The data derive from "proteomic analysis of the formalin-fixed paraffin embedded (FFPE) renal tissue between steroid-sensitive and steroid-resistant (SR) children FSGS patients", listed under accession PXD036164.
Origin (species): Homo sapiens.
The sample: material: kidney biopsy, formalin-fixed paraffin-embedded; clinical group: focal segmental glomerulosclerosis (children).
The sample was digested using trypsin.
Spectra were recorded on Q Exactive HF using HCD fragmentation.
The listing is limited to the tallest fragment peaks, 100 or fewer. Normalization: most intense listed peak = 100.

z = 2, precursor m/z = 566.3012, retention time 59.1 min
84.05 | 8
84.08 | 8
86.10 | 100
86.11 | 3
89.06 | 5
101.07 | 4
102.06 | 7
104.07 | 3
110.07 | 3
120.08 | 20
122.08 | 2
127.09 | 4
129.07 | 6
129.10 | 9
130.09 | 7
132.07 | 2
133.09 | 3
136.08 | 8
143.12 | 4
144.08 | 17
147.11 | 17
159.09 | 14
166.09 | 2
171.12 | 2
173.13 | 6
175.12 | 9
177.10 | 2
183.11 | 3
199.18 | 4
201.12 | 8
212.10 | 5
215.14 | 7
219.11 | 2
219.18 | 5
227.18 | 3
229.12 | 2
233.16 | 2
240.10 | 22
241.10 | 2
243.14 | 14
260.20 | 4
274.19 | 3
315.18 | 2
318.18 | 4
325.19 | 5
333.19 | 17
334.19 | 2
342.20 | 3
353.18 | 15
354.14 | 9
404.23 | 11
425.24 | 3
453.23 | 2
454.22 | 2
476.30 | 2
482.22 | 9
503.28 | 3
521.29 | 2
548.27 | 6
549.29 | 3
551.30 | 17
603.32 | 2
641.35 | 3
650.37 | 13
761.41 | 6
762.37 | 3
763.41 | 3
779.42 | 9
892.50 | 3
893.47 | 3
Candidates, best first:
#1 [-17.0265]-QQLEVFAWK (prob. 0.99)
Calculated monoisotopic mass: 1130.5760 Da
Precursor mass error: +10.4 ppm
Protein match: S-methylmethionine--homocysteine S-methyltransferase BHMT2 (BHMT2, Q9H2M3)
Taxon: Homo sapiens
Precursor neutral mass: 1130.588 Da
Ion assignments:
84.05 → a1
84.08 → imm K-NH3
86.10 → imm L/I
101.07 → imm Q
102.06 → imm E
120.08 → imm F
129.10 → y1-H2O
130.09 → y1-NH3
147.11 → y1
159.09 → imm W
212.10 → a2
215.14 → LE-CO internal
219.11 → FA internal
240.10 → b2
243.14 → LE internal
318.18 → VFA internal
325.19 → a3
333.19 → y2
353.18 → b3
404.23 → y3
482.22 → b4
551.30 → y4
650.37 → y5
761.41 → y6-H2O
779.42 → y6
892.50 → y7